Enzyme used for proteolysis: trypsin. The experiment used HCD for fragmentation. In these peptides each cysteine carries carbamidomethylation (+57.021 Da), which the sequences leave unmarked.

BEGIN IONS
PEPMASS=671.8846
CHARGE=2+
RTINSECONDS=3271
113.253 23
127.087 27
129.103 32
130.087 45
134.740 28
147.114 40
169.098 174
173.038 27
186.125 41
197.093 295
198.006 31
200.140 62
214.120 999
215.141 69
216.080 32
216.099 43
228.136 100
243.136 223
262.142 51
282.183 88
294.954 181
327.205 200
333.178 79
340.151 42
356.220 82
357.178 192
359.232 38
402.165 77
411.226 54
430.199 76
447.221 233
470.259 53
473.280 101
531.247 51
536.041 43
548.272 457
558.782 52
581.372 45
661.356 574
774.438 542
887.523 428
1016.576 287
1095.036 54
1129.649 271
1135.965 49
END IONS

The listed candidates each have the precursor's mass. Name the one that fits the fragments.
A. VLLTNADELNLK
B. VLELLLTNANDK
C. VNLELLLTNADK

Which one? C, VNLELLLTNADK.

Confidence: 99%
Assignments:
ion	m/z
y1	147.114
y2	262.142
y3	333.178
y4	447.221
y5	548.272
y6	661.356
y7	774.438
y8	887.523
y9	1016.576
y10	1129.649
b2	214.120
b3	327.205
y1-H2O	129.103
y1-NH3	130.087
y4-NH3	430.199
y5-NH3	531.247
b2-NH3	197.093
a2	186.125
int(NL-CO)	200.140
int(LT)	215.141
int(TN)	216.099
int(NL)	228.136
int(LE)	243.136
int(LEL)	356.220
int(NLE)	357.178
int(TNAD)	402.165